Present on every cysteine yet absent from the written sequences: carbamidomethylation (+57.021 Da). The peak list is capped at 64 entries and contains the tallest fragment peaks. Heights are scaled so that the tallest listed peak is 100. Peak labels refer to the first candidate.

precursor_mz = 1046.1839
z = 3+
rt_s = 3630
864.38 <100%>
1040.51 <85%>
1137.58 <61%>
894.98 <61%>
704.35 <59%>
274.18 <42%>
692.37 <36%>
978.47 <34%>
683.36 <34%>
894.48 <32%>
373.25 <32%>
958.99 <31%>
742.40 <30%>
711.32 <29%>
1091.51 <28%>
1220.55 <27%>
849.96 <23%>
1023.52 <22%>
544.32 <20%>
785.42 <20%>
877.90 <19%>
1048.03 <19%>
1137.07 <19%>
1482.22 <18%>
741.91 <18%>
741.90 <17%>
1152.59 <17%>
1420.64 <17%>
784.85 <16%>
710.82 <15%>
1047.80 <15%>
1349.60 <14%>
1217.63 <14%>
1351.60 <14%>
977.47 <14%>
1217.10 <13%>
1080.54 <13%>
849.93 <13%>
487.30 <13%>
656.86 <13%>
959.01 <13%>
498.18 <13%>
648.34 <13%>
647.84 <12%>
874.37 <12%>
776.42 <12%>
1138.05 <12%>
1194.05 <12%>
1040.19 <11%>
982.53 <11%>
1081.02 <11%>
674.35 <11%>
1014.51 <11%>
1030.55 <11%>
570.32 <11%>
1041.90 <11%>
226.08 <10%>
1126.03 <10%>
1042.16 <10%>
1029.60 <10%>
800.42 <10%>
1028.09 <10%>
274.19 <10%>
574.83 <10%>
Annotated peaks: 274.18 is y2 +VR, 373.25 is y3 +V, 487.30 is y4 +N, 544.32 is y5 +G, 704.35 is y6 +C, 864.38 is y7 +C, 977.47 is y8 +L, 1091.51 is y9 +N, 1220.55 is y10 +E, 1349.60 is y11 +E, 1420.64 is y12 +A, 710.82 is y12++, 982.53 is b8, 656.86 is b12++, 692.37 is b13++ +A, 741.90 is b14++ +V, 785.42 is b15++ +S, 894.48 is b17++ +FA, 958.99 is b18++ +E, 1023.52 is b19++ +E, 1080.54 is b20++ +N, 1137.07 is b21++ +L, 1217.10 is b22++ +C, 647.84 is b12-H2O++, 648.34 is b12-NH3++, 683.36 is b13-H2O++, 776.42 is b15-H2O++, 849.96 is b16-H2O++, 1014.51 is b19-H2O++, 1040.19 is prec-H2O+++, 1040.51 is prec-NH3+++, 742.40 is b14++ isotope, 894.98 is b17++ isotope
Leading candidate: YLHQLVEVTGATAVSFAEENLCCGNVVR
Confidence: very strong
Lower-ranked matches: none
Modified residues: only the fixed ones
Molecular formula: C135H214N38O44S2
Monoisotopic mass: 3135.5118 Da
Protein: H(2):CoB-CoM heterodisulfide,ferredoxin reductase subunit B (NEF87_001640, A0ABY6HPB2)
Location: 174-201
Observed mass: 3135.530 Da

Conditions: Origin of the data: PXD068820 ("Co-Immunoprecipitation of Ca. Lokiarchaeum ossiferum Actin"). The sample material stems from Candidatus Lokiarchaeum ossiferum. The sample: material: formaldehyde-crosslinked cell lysate; treatment: IgG beads (control); extract: immunoprecipitation, on-bead digest. Protein digestion was performed with trypsin. MS used: timsTOF HT.